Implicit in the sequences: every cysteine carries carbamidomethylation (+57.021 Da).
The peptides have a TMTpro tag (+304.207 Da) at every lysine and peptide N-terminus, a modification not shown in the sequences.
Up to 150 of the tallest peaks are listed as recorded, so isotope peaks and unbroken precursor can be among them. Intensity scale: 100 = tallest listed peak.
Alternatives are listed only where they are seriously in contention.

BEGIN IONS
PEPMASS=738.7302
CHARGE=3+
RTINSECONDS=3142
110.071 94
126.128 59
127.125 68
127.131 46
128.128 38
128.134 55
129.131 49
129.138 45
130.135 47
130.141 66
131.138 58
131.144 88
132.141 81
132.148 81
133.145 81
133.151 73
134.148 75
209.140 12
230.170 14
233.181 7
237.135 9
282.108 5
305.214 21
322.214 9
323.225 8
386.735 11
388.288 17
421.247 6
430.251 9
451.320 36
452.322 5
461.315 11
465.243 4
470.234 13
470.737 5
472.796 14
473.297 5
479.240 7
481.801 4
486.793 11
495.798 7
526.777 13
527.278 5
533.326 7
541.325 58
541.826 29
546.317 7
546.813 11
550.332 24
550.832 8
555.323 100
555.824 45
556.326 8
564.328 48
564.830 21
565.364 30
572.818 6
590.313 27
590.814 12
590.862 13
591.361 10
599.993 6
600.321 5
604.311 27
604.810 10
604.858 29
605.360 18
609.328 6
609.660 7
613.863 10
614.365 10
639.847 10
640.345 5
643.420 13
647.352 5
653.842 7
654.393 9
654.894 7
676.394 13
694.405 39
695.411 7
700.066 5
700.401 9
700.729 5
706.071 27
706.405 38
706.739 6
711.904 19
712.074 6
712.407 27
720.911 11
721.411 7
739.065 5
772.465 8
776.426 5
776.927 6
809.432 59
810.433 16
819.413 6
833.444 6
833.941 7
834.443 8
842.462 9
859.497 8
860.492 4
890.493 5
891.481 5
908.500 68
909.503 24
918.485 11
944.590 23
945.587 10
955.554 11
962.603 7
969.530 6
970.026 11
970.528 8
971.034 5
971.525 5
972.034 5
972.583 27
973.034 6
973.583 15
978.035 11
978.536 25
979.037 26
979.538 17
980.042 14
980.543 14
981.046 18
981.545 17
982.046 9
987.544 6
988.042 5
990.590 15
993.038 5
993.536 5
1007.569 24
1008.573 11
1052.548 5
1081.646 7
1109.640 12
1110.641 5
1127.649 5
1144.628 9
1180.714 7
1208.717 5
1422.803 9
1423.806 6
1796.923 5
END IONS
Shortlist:
- RLS[Phospho]ESLHVVDENK (prob. 99%)
Modified residues: phosphorylation on S3
Chemical formula: C80[13C]14H159N22[15N]4O32P
Theoretical neutral mass: 2213.1702 Da
Explained intensity: 72%
Source protein: Biorientation of chromosomes in cell division protein 1-like 1 (BOD1L1, Q8NFC6)
Location: 633-645
Protein's organism: Homo sapiens
Order taken from the database: L2-S5
Peak annotations: 110.071 -> immonium H | 126.128 -> tag reporter | 127.125 -> tag reporter | 127.131 -> tag reporter | 128.128 -> tag reporter | 128.134 -> tag reporter | 129.131 -> tag reporter | 129.138 -> tag reporter | 130.135 -> tag reporter | 130.141 -> tag reporter | 131.138 -> tag reporter | 131.144 -> tag reporter | 132.141 -> tag reporter | 132.148 -> tag reporter | 133.145 -> tag reporter | 133.151 -> tag reporter | 134.148 -> tag reporter | 209.140 -> int(HV-CO) | 237.135 -> int(HV) | 305.214 -> whole tag | 322.214 -> b3-H3PO4++ | 386.735 -> b4-H3PO4++ | 430.251 -> b5-H3PO4++ | 451.320 -> y1 | 452.322 -> y1 isotope | 461.315 -> b1 | 470.234 -> b5-H2O++ | 470.737 -> b5-H2O++ isotope | 479.240 -> b5++ | 486.793 -> b6-H3PO4++ | 526.777 -> b6-H2O++ | 527.278 -> b6-H2O++ isotope | 555.323 -> b7-H3PO4++ | 555.824 -> b7-H3PO4++ isotope | 556.326 -> b7-H3PO4++ 2nd isotope | 565.364 -> y2 | 572.818 -> y7++ | 604.311 -> b7++ | 604.810 -> b7++ isotope | 604.858 -> b8-H3PO4++ | 605.360 -> b8-H3PO4++ isotope | 643.420 -> b3-H3PO4 | 653.842 -> b8++ | 654.393 -> b9-H3PO4++ | 654.894 -> b9-H3PO4++ isotope | 676.394 -> y3-H2O | 694.405 -> y3 | 695.411 -> y3 isotope | 706.071 -> precursor-H3PO4+++ | 706.405 -> precursor-H3PO4+++ isotope | 706.739 -> precursor-H3PO4+++ 2nd isotope | 711.904 -> b10-H3PO4++ | 712.407 -> b10-H3PO4++ isotope | 772.465 -> b4-H3PO4 | 776.426 -> b11-H3PO4++ | 776.927 -> b11-H3PO4++ isotope | 809.432 -> y4 | 810.433 -> y4 isotope | 833.444 -> b12-H3PO4++ | 833.941 -> b12-H3PO4++ isotope | 834.443 -> b12-H3PO4++ 2nd isotope | 859.497 -> b5-H3PO4 | 890.493 -> y5-H2O | 891.481 -> y5-NH3 | 908.500 -> y5 | 909.503 -> y5 isotope | 972.583 -> b6-H3PO4 | 973.583 -> b6-H3PO4 isotope | 1007.569 -> y6 | 1008.573 -> y6 isotope | 1052.548 -> b6-H2O | 1109.640 -> b7-H3PO4 | 1110.641 -> b7-H3PO4 isotope | 1144.628 -> y7 | 1208.717 -> b8-H3PO4 | 1422.803 -> b10-H3PO4 | 1423.806 -> b10-H3PO4 isotope

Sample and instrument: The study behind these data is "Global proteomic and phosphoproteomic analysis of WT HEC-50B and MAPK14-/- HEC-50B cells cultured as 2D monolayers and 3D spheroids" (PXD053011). Sample from Homo sapiens. Proteolysis was carried out with trypsin. Note that the data were acquired on Orbitrap Exploris 480 with HCD fragmentation.